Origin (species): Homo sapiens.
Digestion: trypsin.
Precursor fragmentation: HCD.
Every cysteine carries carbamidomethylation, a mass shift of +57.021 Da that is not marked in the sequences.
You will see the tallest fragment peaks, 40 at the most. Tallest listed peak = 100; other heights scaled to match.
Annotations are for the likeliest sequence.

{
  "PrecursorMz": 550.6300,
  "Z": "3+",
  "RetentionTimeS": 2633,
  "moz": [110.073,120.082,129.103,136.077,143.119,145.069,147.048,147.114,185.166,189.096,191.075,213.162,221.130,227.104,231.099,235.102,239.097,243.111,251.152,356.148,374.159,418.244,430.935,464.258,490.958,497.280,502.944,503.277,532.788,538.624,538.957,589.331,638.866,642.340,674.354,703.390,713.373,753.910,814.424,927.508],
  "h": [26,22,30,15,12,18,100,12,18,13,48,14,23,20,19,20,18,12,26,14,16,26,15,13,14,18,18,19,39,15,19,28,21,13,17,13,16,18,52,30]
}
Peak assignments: 418.244 [y4], 642.340 [y6 +SH], 713.373 [y7 +A], 814.424 [y8 +T], 927.508 [y9 +I], 464.258 [y9(2+)], 532.788 [y10(2+) +H], 589.331 [y11(2+) +L], 638.866 [y12(2+) +V], 703.390 [y13(2+) +E], 753.910 [y14(2+) +T], 502.944 [y14(3+)], 374.159 [b3 +[+42.0106]-TTE], 227.104 [b2-H2O], 356.148 [b3-H2O], 110.073 [Imm-H], 503.277 [y14(3+) 13C]
Candidate: [+42.0106]-TTEVLHITASHSVGR 0.99
Modifications: acetylation on the N-terminus
Elemental formula: C70H116N22O24
Error: +9.0 ppm
Matched intensity: 42%
Backbone bonds with an ion: 10 of 14
Protein: Radial spoke head 14 homolog (RSPH14, Q9UHP6)
Protein positions: 87-101
Species: Homo sapiens
Observed mass: 1648.868 Da